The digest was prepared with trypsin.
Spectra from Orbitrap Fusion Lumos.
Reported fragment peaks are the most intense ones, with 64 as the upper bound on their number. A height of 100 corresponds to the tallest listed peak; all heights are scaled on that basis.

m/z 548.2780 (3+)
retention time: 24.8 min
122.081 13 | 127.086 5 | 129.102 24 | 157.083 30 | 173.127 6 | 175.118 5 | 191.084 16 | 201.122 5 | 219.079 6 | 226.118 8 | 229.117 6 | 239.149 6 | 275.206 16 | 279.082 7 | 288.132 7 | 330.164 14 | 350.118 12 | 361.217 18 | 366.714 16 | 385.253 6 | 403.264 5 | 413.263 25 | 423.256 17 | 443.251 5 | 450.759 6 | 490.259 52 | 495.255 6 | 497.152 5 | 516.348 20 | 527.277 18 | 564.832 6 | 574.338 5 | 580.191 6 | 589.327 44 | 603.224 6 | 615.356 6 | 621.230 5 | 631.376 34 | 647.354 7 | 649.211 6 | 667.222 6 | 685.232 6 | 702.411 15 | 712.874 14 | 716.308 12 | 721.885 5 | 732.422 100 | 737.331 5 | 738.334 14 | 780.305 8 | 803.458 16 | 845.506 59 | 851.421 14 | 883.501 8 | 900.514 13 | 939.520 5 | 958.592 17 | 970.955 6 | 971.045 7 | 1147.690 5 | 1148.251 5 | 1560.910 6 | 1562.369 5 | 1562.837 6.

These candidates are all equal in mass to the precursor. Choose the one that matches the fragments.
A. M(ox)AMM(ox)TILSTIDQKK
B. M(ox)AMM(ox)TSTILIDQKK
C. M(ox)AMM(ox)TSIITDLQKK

C, sequence M(ox)AMM(ox)TSIITDLQKK. The number of matched b and y ions is 10 for A, 10 for B and 15 for C.

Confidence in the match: 99%
Marked peaks: y2 275.21, y3 403.26, y4 516.35, y5 631.38, y6 732.42, y6++ 366.71, y7 845.51, y7++ 423.26, y8 958.59, y11++ 647.35, y12++ 712.87, b2 219.08, b3 350.12, b4 497.15, b6 685.23, y1-H2O 129.10, y3-H2O 385.25, y10-H2O++ 564.83, y11-CH4SO++ 615.36, b5-H2O 580.19, b6-CH4SO 621.23, b6-H2O 667.22, b7-H2O 780.31, a2 191.08, internal SI-CO 173.13, internal SI 201.12, internal DL 229.12, internal MM(ox) 279.08, internal ITD 330.16, internal IITD 443.25
Further peaks fit a co-eluting peptide: KVPQVSTPTLVEVSR [z=3] - y1 175.12, y3 361.22, y4 490.26, y5 589.33, y6 702.41, y7 803.46, y8 900.51